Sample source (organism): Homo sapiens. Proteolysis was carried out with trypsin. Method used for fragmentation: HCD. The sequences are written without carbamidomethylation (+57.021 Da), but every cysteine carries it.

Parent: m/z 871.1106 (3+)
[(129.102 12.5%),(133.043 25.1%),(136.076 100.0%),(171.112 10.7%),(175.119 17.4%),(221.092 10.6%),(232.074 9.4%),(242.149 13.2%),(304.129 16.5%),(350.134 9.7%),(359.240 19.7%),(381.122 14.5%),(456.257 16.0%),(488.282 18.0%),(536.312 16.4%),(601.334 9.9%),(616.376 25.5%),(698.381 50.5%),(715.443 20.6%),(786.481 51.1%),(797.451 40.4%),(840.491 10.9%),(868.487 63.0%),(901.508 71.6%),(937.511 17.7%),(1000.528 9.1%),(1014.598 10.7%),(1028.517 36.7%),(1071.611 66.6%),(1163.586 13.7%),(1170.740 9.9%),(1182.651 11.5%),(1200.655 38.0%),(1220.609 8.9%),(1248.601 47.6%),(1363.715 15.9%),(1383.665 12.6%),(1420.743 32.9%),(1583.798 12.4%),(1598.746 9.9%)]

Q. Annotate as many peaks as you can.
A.
y1 +R 175.119
y3 +AL 359.240
y4 +E 488.282
y5 +K 616.376
y6 +V 715.443
y7 +A 786.481
y8 +D 901.508
y9 +I 1014.598
y10 +G 1071.611
y10²⁺ 536.312
y11 +E 1200.655
y12 +Y 1363.715
y13 +G 1420.743
y14 +Y 1583.798
b4 456.257
b6 +IE 698.381
b7 +V 797.451
b8 +A 868.487
b9 +C 1028.517
b11 +YG 1248.601
y11-H2O 1182.651
a8 840.491
a9 1000.528
a11 1220.609
int. VA 171.112
int. YG 221.092
int. AC 232.074
int. GYE 350.134
int. CYG 381.122
immonium C(cam) 133.043
immonium Y 136.076

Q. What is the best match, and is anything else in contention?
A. IRADIEVACYGYEGIDAVKEALR, confident, 99%